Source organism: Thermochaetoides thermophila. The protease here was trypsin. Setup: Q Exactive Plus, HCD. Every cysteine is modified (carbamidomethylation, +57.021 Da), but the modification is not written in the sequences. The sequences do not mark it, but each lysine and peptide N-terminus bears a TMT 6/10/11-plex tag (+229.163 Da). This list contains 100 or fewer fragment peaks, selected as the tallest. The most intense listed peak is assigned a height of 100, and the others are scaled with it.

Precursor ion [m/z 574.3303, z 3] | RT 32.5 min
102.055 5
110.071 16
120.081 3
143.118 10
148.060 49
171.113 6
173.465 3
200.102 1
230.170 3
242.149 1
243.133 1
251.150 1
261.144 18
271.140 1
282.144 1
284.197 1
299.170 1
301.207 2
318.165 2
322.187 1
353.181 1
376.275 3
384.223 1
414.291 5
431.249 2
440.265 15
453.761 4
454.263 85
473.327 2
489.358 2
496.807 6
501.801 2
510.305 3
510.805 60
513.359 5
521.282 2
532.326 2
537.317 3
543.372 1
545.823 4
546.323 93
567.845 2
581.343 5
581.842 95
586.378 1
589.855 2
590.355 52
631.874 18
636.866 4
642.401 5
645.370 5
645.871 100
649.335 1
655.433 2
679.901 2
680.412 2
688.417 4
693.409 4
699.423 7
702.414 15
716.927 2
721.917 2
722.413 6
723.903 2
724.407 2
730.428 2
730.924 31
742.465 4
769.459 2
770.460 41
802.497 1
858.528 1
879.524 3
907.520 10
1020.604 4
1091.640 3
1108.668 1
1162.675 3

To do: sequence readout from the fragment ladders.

The precursor ion (m/z 574.3303, charge 3+) has a neutral mass of 1719.969 Da.

y ions: C-terminus first, starting mass water plus a proton (19.018):
y1 148.060: +129.042 = E
y2 261.144: +113.084 = L/I
y3 318.165: +57.021 = G
y4 431.249: +113.084 = L/I
Whole peptide (MH+) minus the last y ion: 1289.73 = an unassigned stretch

b series from the N-terminal end, starting value H+ (1.007):
b1 301.207: +300.200 = A with the terminal +229.16
b2 414.291: +113.084 = L/I
b3 513.359: +99.068 = V
b4 642.401: +129.042 = E
b5 699.423: +57.022 = G
b6 770.460: +71.037 = A
b7 907.520: +137.060 = H
b8 1020.604: +113.084 = L/I
b9 1091.640: +71.036 = A
b10 1162.675: +71.035 = A

Joining the ladders at b 1162.675 and y 431.249: 128.06 = Q

So the match is ALVEGAHLAAQLGLE, and its mass works out to 1719.972 Da. Telling L from I takes more than these masses.

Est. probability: 99%
Interpreted peaks:
102.055,imm. E
110.071,imm. H
143.118,LG-CO internal
148.060,y1
171.113,LG internal
200.102,AQ internal
230.170,whole tag
242.149,QL internal
243.133,y2-H2O
251.150,HL internal
261.144,y2
271.140,AAQ internal
284.197,LGL internal
299.170,QLG internal
301.207,b1
318.165,y3
322.187,AHL internal
384.223,LAAQ internal
414.291,b2
431.249,y4
454.263,b7²⁺
501.801,b8-H2O²⁺
510.805,b8²⁺
513.359,b3
537.317,b9-H2O²⁺
546.323,b9²⁺
581.842,b10²⁺
636.866,b11-H2O²⁺
642.401,b4
645.871,b11²⁺
693.409,b12-H2O²⁺
699.423,b5
702.414,b12²⁺
721.917,b13-H2O²⁺
722.413,b13-NH3²⁺
730.924,b13²⁺
742.465,a6
770.460,b6
879.524,a7
907.520,b7
1020.604,b8
1091.640,b9
1162.675,b10